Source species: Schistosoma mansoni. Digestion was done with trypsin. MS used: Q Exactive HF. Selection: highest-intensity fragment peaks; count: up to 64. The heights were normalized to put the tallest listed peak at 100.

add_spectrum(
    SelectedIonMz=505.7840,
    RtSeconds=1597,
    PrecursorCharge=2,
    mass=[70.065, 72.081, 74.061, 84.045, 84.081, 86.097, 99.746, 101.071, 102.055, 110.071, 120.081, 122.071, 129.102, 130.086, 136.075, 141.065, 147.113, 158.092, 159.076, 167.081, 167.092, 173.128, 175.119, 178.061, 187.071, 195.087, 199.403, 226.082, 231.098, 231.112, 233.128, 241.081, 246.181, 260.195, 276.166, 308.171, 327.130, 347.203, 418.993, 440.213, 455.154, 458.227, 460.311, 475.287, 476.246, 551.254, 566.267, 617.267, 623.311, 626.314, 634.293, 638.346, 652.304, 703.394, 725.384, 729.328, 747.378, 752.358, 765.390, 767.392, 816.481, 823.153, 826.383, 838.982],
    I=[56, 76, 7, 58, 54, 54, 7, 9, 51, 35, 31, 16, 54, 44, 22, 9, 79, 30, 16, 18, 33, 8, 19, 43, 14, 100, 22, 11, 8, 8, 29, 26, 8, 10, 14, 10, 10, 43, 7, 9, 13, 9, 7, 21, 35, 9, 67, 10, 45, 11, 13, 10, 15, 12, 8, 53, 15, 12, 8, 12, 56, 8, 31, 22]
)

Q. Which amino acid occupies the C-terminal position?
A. Residue: lysine (K).

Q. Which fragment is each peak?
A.
y(1) 147.113
y(2) 246.181
y(4) 460.311
y(6) 703.394
y(7) 816.481
b(2) 195.087
b(3) 308.171
b(5) 551.254
b(6) 652.304
b(7) 765.390
y(1)-H2O 129.102
y(1)-NH3 130.086
b(6)-H2O 634.293
b(7)-H2O 747.378
a(2) 167.092
internal-LNET 458.227
V immonium 72.081
T immonium 74.061
E-H2O immonium 84.045
K-NH3 immonium 84.081
L/I immonium 86.097
E immonium 102.055
H immonium 110.071

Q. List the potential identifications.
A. {"GHLNETLVK": 0.99}
Further peaks fit a co-eluting peptide: NAPYGGGYGR, charge 2, m/z 506.23; its peaks: y(1) 175.119, y(6) 566.267, b(7) 617.267, y(7) 729.328, y(8) 826.383